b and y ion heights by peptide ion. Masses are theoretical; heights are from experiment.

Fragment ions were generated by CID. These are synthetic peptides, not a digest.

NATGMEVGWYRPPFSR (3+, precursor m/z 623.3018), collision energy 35
175.119;0.1 y1 / 186.087;2.6 b2 / 205.113;0.1 y3^2 / 262.151;0.1 y2 / 287.135;1.8 b3 / 302.166;0.4 y5^2 / 344.156;0.6 b4 / 380.217;0.9 y6^2 /
409.219;0.1 y3 / 461.748;1.8 y7^2 / 475.197;1.3 b5 / 506.272;0.2 y4 / 554.788;4.2 y8^2 / 583.299;9.6 y9^2 / 603.325;4.8 y5 / 604.240;1.9 b6 /
632.833;7.3 y10^2 / 633.290;7.3 b11^2 / 681.817;0.2 b12^2 / 697.354;11.6 y11^2 / 703.308;1.1 b7 / 730.343;0.3 b13^2 / 759.426;0.2 y6 / 760.329;0.6 b8 /
762.874;9.3 y12^2 / 791.385;85.7 y13^2 / 841.909;100.0 y14^2 / 877.428;1.8 y15^2 / 946.409;0.4 b9 / 1108.569;0.1 y8 / 1109.472;0.1 b10

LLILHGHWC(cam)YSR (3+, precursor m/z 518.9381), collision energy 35
175.119;2.4 y1 / 213.111;0.7 y3^2 / 227.175;10.3 b2 / 262.151;8.3 y2 / 293.126;0.8 y4^2 / 324.216;0.2 b6^2 / 340.259;3.0 b3 / 386.166;5.0 y5^2 /
392.745;1.2 b7^2 / 453.344;3.9 b4 / 483.206;6.8 y7^2 / 485.785;7.2 b8^2 / 551.735;13.3 y8^2 / 585.245;2.6 y4 / 590.402;2.6 b5 / 608.277;22.3 y9^2 /
647.332;100.0 b10^2 / 647.424;100.0 b6 / 664.819;55.7 y10^2 / 690.848;0.6 b11^2 / 721.362;11.6 y11^2 / 771.324;1.7 y5 / 784.483;2.5 b7 / 908.383;1.5 y6 /
965.405;0.7 y7 / 1102.464;0.1 y8

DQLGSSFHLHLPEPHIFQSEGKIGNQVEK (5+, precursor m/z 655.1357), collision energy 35
244.093;17.1 b2 / 252.145;0.2 y4^2 / 276.155;0.2 y2 / 357.177;5.8 b3 / 367.868;0.5 y10^3 / 394.219;0.6 y7^2 / 414.198;0.8 b4 / 439.565;0.1 y12^3 /
444.895;0.1 b12^3 / 458.267;0.1 y8^2 / 486.777;8.1 y9^2 / 487.909;0.6 b13^3 / 488.588;0.7 y13^3 / 493.241;0.4 b9^2 / 526.282;1.3 y14^3 / 551.299;0.9 y10^2 /
561.770;1.1 b10^2 / 588.262;1.0 b6 / 603.641;2.0 b16^3 / 604.320;100.0 y16^3 / 617.325;1.2 y5 / 618.312;2.9 b11^2 / 647.334;3.3 y17^3 / 674.347;3.2 y6 /
679.685;7.5 y18^3 / 695.350;0.8 b18^3 / 717.380;4.6 y19^3 / 724.360;0.5 b19^3 / 731.360;38.5 b13^2 / 732.378;9.5 y13^2 / 735.331;0.5 b7 / 763.066;4.5 y20^3 /
767.375;2.8 b20^3 / 787.431;1.2 y7 / 788.920;2.5 y14^2 / 800.760;1.8 y21^3 / 829.080;1.6 b22^3 / 848.416;1.5 b15^2 / 857.450;0.8 y15^2 / 866.775;0.3 b23^3 /
872.390;0.5 b8 / 885.782;0.2 b24^3 / 895.470;1.0 y23^3 / 904.958;0.3 b16^2 / 905.976;2.3 y16^2 / 923.796;1.3 b25^3 / 953.491;0.7 y25^3 / 966.482;0.1 b26^3 /
970.497;0.6 y17^2 / 972.498;2.2 y26^3 / 972.547;2.2 y9 / 985.474;0.1 b9 / 999.505;0.2 b27^3 / 1019.024;1.3 y18^2 / 1075.566;0.4 y19^2 / 1122.533;0.5 b10 /
1150.558;0.1 b20^2 / 1179.069;0.3 b21^2 / 1188.622;0.1 y11 / 1200.637;0.1 y21^2 / 1235.617;0.4 b11

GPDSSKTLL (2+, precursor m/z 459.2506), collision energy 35
132.102;8.6 y1 / 155.081;6.8 b2 / 237.668;0.2 y4^2 / 245.186;15.7 y2 / 270.108;24.7 b3 / 281.184;4.2 y5^2 / 337.161;1.9 b7^2 / 346.234;8.2 y3 /
357.140;15.0 b4 / 382.213;6.9 y7^2 / 393.703;62.2 b8^2 / 430.740;10.5 y8^2 / 444.173;18.9 b5 / 474.329;18.7 y4 / 561.361;23.1 y5 / 572.267;9.6 b6 /
648.393;27.0 y6 / 673.315;16.1 b7 / 763.420;21.5 y7 / 786.399;100.0 b8 / 860.472;0.3 y8

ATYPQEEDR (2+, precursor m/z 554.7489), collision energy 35
173.092;2.1 b2 / 175.119;0.7 y1 / 290.146;2.8 y2 / 336.155;3.3 b3 / 338.648;0.3 y5^2 / 387.175;32.8 y6^2 / 419.188;2.8 y3 / 433.208;0.5 b4 /
468.707;92.8 y7^2 / 519.230;2.8 y8^2 / 548.231;2.9 y4 / 561.267;0.2 b5 / 676.290;2.7 y5 / 690.309;1.7 b6 / 773.342;100.0 y6 / 819.352;1.4 b7 /
934.379;1.2 b8 / 936.406;16.9 y7 / 1037.453;0.1 y8

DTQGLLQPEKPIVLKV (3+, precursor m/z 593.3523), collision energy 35
217.082;6.3 b2 / 229.670;0.3 y4^2 / 246.181;2.1 y2 / 286.213;0.6 y5^2 / 334.739;4.1 y6^2 / 345.140;3.3 b3 / 359.265;1.5 y3 / 398.786;3.4 y7^2 /
402.162;3.9 b4 / 458.334;4.6 y4 / 463.308;1.4 y8^2 / 511.834;35.6 y9^2 / 515.246;23.3 b5 / 575.863;36.6 y10^2 / 604.320;0.9 b11^2 / 628.330;6.8 b6 /
632.405;53.5 y11^2 / 668.471;9.0 y6 / 688.947;21.7 y12^2 / 710.396;4.4 b13^2 / 717.458;100.0 y13^2 / 756.389;12.2 b7 / 766.938;8.9 b14^2 / 781.487;84.1 y14^2 /
796.565;0.7 y7 / 830.985;14.3 b15^2 / 832.011;4.2 y15^2 / 853.441;0.5 b8 / 925.608;0.5 y8 / 982.484;1.4 b9 / 1022.661;1.2 y9 / 1110.579;0.4 b10 /
1150.719;0.1 y10 / 1532.868;0.1 b14

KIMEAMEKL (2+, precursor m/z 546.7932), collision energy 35
242.186;8.8 b2 / 260.197;18.8 y2 / 287.157;0.6 b5^2 / 296.162;0.5 y5^2 / 373.227;8.0 b3 / 389.239;12.8 y3 / 417.198;1.2 b7^2 / 426.204;1.2 y7^2 /
481.246;10.1 b8^2 / 502.269;15.4 b4 / 520.280;14.5 y4 / 573.307;14.0 b5 / 591.317;24.9 y5 / 704.347;29.0 b6 / 720.360;24.0 y6 / 833.390;93.1 b7 /
851.400;100.0 y7 / 961.485;20.3 b8 / 964.484;60.6 y8

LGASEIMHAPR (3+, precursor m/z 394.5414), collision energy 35
171.113;10.9 b2 / 172.108;0.9 y3^2 / 175.119;0.8 y1 / 240.638;2.9 y4^2 / 242.150;2.8 b3 / 272.172;1.8 y2 / 306.158;1.2 y5^2 / 329.182;1.2 b4 /
343.209;3.4 y3 / 362.700;2.9 y6^2 / 420.208;0.8 b8^2 / 427.221;4.1 y7^2 / 455.726;0.5 b9^2 / 458.225;1.2 b5 / 470.737;28.0 y8^2 / 480.268;2.6 y4 /
504.253;3.1 b10^2 / 506.256;54.7 y9^2 / 534.766;100.0 y10^2 / 571.309;1.1 b6 / 611.308;1.5 y5 / 702.349;0.2 b7 / 724.392;0.6 y6 / 839.408;0.1 b8 /
853.435;0.1 y7 / 940.467;0.1 y8

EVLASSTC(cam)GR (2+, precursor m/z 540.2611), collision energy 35
175.119;1.7 y1 / 229.118;17.0 b2 / 232.140;6.5 y2 / 290.629;0.4 y5^2 / 334.145;0.3 y6^2 / 342.202;14.7 b3 / 369.664;8.9 y7^2 / 392.171;15.2 y3 /
413.239;17.8 b4 / 426.206;46.8 y8^2 / 493.219;51.9 y4 / 500.271;16.5 b5 / 580.251;55.9 y5 / 587.304;6.0 b6 / 667.283;100.0 y6 / 688.351;5.3 b7 /
738.320;58.5 y7 / 848.382;1.8 b8 / 851.404;34.3 y8 / 905.403;1.6 b9 / 950.472;1.0 y9

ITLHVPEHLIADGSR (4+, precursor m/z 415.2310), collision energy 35
160.090;0.1 y3^2 / 175.119;0.7 y1 / 215.139;3.9 b2 / 217.603;0.6 y4^2 / 233.145;1.1 b4^2 / 253.122;0.7 y5^2 / 262.151;0.5 y2 / 282.679;5.8 b5^2 /
290.159;0.2 y8^3 / 309.664;2.0 y6^2 / 309.840;2.0 b8^3 / 319.172;5.6 y3 / 328.223;0.4 b3 / 331.205;0.6 b6^2 / 333.174;0.2 y9^3 / 347.534;3.7 b9^3 /
365.524;8.2 y10^3 / 366.206;3.2 y7^2 / 385.229;14.1 b10^3 / 395.727;0.7 b7^2 / 398.547;6.0 y11^3 / 408.908;1.3 b11^3 / 434.199;6.6 y4 / 444.234;7.0 y12^3 /
447.250;4.2 b12^3 / 464.256;14.3 b8^2 / 465.282;9.8 b4 / 466.258;3.1 b13^3 / 481.928;52.9 y13^3 / 495.268;0.2 b14^3 / 499.257;0.9 y9^2 / 505.237;21.2 y5 /
515.611;100.0 y14^3 / 520.798;21.1 b9^2 / 547.783;20.9 y10^2 / 564.350;1.9 b5 / 577.340;3.8 b10^2 / 597.317;5.3 y11^2 / 612.859;1.5 b11^2 / 618.321;4.0 y6 /
661.403;0.2 b6 / 665.847;1.8 y12^2 / 670.372;0.7 b12^2 / 698.883;0.2 b13^2 / 722.389;0.1 y13^2 / 731.405;1.0 y7 / 742.399;0.1 b14^2 / 790.446;0.2 b7 /
868.464;0.1 y8 / 927.505;0.3 b8 / 1094.559;0.2 y10

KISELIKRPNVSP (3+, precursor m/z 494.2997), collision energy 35
165.113;0.3 b3^2 / 203.103;3.9 y2 / 242.186;0.7 b2 / 286.176;0.4 b5^2 / 302.171;0.1 y3 / 329.218;1.5 b3 / 335.188;0.3 y6^2 / 342.718;0.5 b6^2 /
399.235;1.6 y7^2 / 416.214;0.2 y4 / 458.261;1.7 b4 / 484.816;4.9 b8^2 / 512.319;3.8 y9^2 / 513.267;0.7 y5 / 533.343;0.5 b9^2 / 571.345;3.8 b5 /
576.840;0.7 y10^2 / 590.364;1.3 b10^2 / 620.356;16.1 y11^2 / 639.898;17.1 b11^2 / 669.368;2.0 y6 / 676.898;31.6 y12^2 / 683.414;100.0 b12^2 / 684.429;16.6 b6 /
797.463;1.3 y7 / 812.524;0.2 b7 / 910.547;0.3 y8 / 968.625;0.2 b8 / 1023.631;0.1 y9 / 1152.674;0.1 y10 / 1239.706;0.1 y11

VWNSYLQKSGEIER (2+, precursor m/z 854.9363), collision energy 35
286.155;9.0 b2 / 304.162;2.7 y2 / 400.198;7.5 b3 / 409.722;0.1 y7^2 / 417.246;17.8 y3 / 487.230;5.5 b4 / 510.269;0.1 b8^2 / 530.293;2.8 y9^2 /
546.288;4.6 y4 / 553.785;0.3 b9^2 / 582.296;0.6 b10^2 / 603.310;37.4 y5 / 611.825;5.8 y10^2 / 646.817;4.0 b11^2 / 650.293;8.3 b5 / 655.341;14.8 y11^2 /
690.342;100.0 y6 / 712.362;61.1 y12^2 / 763.377;10.4 b6 / 767.880;0.4 b13^2 / 805.402;23.7 y13^2 / 818.437;75.2 y7 / 891.436;7.5 b7 / 946.495;67.8 y8 /
1019.531;4.4 b8 / 1059.579;83.3 y9 / 1106.563;11.8 b9 / 1163.584;1.6 b10 / 1222.643;27.5 y10 / 1292.627;11.2 b11 / 1309.675;25.4 y11 / 1405.711;4.3 b12 /
1423.718;22.9 y12 / 1534.754;6.5 b13 / 1609.797;0.4 y13

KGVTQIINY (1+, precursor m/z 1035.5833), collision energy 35
296.124;0.7 y2 / 386.240;3.7 b4 / 409.208;1.0 y3 / 514.298;11.3 b5 / 522.292;1.4 y4 / 627.382;59.0 b6 / 650.351;2.8 y5 / 740.466;100.0 b7 /
751.398;2.9 y6 / 850.467;0.5 y7 / 854.509;61.4 b8 / 907.488;3.4 y8

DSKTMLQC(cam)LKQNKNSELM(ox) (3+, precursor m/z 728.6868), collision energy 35
279.137;7.9 y2 / 282.128;0.2 b5^2 / 331.161;4.2 b3 / 338.670;0.8 b6^2 / 369.179;0.5 y6^2 / 402.700;3.2 b7^2 / 408.180;1.2 y3 / 426.200;1.0 y7^2 /
432.209;6.3 b4 / 482.715;2.5 b8^2 / 490.229;1.4 y8^2 / 495.212;1.9 y4 / 539.257;1.0 b9^2 / 554.277;5.6 y9^2 / 563.249;5.9 b5 / 603.305;1.2 b10^2 /
609.255;2.7 y5 / 610.819;3.9 y10^2 / 676.333;10.4 b6 / 690.834;91.0 y11^2 / 737.350;4.7 y6 / 754.863;3.9 y12^2 / 788.403;11.5 b13^2 / 804.392;4.0 b7 /
811.405;22.8 y13^2 / 845.424;14.0 b14^2 / 851.393;8.0 y7 / 876.926;40.6 y14^2 / 888.940;4.2 b15^2 / 927.450;100.0 y15^2 / 953.461;33.4 b16^2 / 964.423;5.5 b8 /
979.451;8.5 y8 / 991.497;7.1 y16^2 / 1010.004;66.6 b17^2 / 1035.013;0.3 y17^2 / 1077.507;5.2 b9 / 1107.546;3.8 y9 / 1205.602;2.8 b10 / 1220.630;0.9 y10 /
1333.660;0.4 b11 / 1380.661;0.8 y11 / 1447.703;0.4 b12 / 1508.720;0.1 y12 / 1575.798;0.4 b13 / 1689.841;0.1 b14